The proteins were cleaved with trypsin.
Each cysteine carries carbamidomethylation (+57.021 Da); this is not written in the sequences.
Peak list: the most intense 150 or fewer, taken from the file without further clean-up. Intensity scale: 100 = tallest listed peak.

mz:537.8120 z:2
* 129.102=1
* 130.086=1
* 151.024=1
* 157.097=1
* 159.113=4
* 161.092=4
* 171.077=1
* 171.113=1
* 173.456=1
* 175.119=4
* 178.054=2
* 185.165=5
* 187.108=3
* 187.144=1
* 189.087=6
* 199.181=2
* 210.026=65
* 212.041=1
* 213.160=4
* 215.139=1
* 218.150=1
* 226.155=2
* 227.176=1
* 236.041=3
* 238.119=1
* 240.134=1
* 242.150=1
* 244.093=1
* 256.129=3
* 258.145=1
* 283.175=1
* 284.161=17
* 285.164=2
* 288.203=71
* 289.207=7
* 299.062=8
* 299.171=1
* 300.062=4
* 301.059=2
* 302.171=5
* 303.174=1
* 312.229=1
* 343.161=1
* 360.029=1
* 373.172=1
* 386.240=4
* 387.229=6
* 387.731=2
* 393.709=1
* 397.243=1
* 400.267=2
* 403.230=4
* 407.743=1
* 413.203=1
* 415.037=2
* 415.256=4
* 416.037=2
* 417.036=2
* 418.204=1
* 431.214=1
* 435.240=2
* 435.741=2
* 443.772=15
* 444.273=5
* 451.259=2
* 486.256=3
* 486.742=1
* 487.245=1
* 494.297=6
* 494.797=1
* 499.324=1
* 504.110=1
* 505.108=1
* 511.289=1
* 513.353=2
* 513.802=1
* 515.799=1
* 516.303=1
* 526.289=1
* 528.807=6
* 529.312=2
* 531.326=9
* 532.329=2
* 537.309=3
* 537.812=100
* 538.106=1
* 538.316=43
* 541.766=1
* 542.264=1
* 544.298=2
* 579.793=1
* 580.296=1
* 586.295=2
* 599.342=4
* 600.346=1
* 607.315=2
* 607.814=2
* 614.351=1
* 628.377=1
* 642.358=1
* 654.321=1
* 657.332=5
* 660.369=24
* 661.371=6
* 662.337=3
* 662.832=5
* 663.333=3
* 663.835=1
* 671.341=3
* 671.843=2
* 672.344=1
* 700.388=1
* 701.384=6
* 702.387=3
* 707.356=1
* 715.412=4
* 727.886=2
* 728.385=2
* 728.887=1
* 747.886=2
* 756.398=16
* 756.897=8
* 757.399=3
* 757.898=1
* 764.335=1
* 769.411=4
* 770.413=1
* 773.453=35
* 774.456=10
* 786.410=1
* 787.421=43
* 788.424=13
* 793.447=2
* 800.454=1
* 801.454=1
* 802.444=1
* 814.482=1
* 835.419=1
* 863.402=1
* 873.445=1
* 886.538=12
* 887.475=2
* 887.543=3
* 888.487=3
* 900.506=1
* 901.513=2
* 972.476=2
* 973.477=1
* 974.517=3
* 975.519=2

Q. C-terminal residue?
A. Arginine, written R.

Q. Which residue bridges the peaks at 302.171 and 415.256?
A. The gap is 113.085, which matches leucine or isoleucine (L/I), residue mass 113.084.

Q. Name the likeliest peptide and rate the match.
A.
#1 STILEKDIR (confidence 0.99)

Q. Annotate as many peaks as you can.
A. 175.119 y1 +R, 288.203 y2 +I, 403.230 y3 +D, 531.326 y4 +K, 660.369 y5 +E, 773.453 y6 +L, 387.229 y6 2+, 886.538 y7 +I, 443.772 y7 2+, 494.297 y8 2+ +T, 189.087 b2 +ST, 302.171 b3 +I, 415.256 b4 +L, 544.298 b5 +E, 787.421 b7 +KD, 900.506 b8 +I, 642.358 y5-H2O, 171.077 b2-H2O, 284.161 b3-H2O, 397.243 b4-H2O, 526.289 b5-H2O, 769.411 b7-H2O, 161.092 a2, 516.303 a5, 528.807 prec-H2O 2+, 537.812 prec 2+, 187.144 internal TI-CO, 199.181 internal IL-CO, 215.139 internal TI, 227.176 internal IL, 240.134 internal EK-H2O, 258.145 internal EK, 373.172 internal EKD, 486.256 internal LEKD, 285.164 b3-H2O isotope, 289.207 y2 isotope, 303.174 b3 isotope, 387.731 y6 2+ isotope, 444.273 y7 2+ isotope, 494.797 y8 2+ isotope, 529.312 prec-H2O 2+ isotope, 532.329 y4 isotope, 538.316 prec 2+ isotope, 661.371 y5 isotope, 770.413 b7-H2O isotope, 774.456 y6 isotope, 788.424 b7 isotope, 887.543 y7 isotope